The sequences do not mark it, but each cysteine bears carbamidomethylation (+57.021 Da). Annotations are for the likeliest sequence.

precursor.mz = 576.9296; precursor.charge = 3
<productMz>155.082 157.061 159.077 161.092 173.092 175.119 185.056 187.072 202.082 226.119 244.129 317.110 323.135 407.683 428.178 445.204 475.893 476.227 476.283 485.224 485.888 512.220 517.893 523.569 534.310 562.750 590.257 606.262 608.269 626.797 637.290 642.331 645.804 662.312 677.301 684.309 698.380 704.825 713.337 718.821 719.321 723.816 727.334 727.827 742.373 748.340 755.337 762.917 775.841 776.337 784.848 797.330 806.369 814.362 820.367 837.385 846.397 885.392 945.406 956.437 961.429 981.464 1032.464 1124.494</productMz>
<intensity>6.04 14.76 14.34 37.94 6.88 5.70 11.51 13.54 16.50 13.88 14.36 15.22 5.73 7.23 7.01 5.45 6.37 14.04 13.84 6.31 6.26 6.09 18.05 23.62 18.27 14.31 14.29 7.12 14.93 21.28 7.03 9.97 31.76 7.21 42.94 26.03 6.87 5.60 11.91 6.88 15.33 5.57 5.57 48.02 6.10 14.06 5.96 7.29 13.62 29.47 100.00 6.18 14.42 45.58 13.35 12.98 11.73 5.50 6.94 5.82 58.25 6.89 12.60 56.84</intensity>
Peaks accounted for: 161.092 (y2) | 837.385 (y8) | 202.082 (b2) | 317.110 (b3) | 445.204 (b4) | 608.269 (b5) | 755.337 (b6) | 645.804 (b11 2+) | 727.334 (b12 2+) | 784.848 (b13 2+) | 820.367 (b14 2+) | 748.340 (y7-H2O) | 956.437 (y9-H2O) | 185.056 (b2-NH3) | 428.178 (b4-NH3) | 590.257 (b5-H2O) | 637.290 (b11-NH3 2+) | 718.821 (b12-NH3 2+) | 775.841 (b13-H2O 2+) | 776.337 (b13-NH3 2+)
Sequence: NSDKYFHARGNYDAA
Conf.: 0.99
Lower-ranked matches: nothing close
Modified residues: none
Chemical formula: C75H105N23O25
Error: +1.0 ppm
Matched intensity: 35%
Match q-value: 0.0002

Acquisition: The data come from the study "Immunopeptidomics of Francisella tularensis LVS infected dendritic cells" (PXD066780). The study identifies MHC class II peptides from Francisella tularensis presented by mouse bone marrow-derived dendritic cells infected with the LVS strain or its dsbA deletion mutant, with lipopolysaccharide-stimulated uninfected cells as controls. It also compares the proteomes of in vitro cultured LVS and LVS dsbA mutant bacteria by label-free quantitation. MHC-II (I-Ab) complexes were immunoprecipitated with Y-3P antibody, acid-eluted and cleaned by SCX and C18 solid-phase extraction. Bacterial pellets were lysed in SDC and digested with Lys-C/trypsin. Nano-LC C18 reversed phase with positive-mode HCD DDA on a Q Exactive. No protease was used to prepare these peptides. Source instrument: Q Exactive.